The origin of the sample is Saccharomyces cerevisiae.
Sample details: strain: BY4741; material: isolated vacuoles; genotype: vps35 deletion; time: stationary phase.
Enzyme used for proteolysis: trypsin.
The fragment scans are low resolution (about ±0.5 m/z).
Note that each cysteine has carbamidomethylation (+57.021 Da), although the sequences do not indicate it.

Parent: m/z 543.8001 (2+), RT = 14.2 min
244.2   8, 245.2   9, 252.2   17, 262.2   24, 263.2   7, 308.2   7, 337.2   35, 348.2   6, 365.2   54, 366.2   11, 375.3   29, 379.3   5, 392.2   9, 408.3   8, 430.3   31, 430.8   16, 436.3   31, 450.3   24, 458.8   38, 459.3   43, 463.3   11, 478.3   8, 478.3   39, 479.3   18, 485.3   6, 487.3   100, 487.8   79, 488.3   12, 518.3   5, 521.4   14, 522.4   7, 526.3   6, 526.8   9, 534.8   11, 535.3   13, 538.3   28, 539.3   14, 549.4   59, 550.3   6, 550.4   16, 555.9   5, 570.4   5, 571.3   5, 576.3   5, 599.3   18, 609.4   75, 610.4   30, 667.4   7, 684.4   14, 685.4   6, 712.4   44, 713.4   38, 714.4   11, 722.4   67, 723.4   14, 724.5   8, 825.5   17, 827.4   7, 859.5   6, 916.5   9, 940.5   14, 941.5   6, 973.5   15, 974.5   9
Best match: LGGHLAYLDK
Chance of being right: 99%
Alternatives: none close
Mods: none; Chemical formula: C50H79N13O14; Calculated monoisotopic mass: 1085.5869 Da; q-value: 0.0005; From protein: Medium-chain fatty acid ethyl ester synthase/esterase 2 (EHT1, P38295); Position in protein: 420-429; Organism: Saccharomyces cerevisiae; Neutral mass: 1085.586 Da; Specificity: one end was not made by the enzyme; Residues the ladder does not order: none
Assignments: 244.2 (y2-H2O); 245.2 (y2-NH3); 262.2 (y2); 337.2 (a4); 365.2 (b4); 366.2 (b4 isotope); 375.3 (y3); 430.3 (y7++); 458.8 (y8++); 478.3 (b5); 487.3 (y9++); 521.4 (a6 or y4-NH3); 534.8 (precursor-H2O++); 538.3 (y4); 549.4 (b6); 550.3 (b6 isotope); 609.4 (y5); 610.4 (y5 isotope); 684.4 (a7); 712.4 (b7); 722.4 (y6); 723.4 (y6 isotope); 825.5 (b8); 859.5 (y7); 916.5 (y8); 940.5 (b9); 941.5 (b9 isotope); 973.5 (y9); 974.5 (y9 isotope)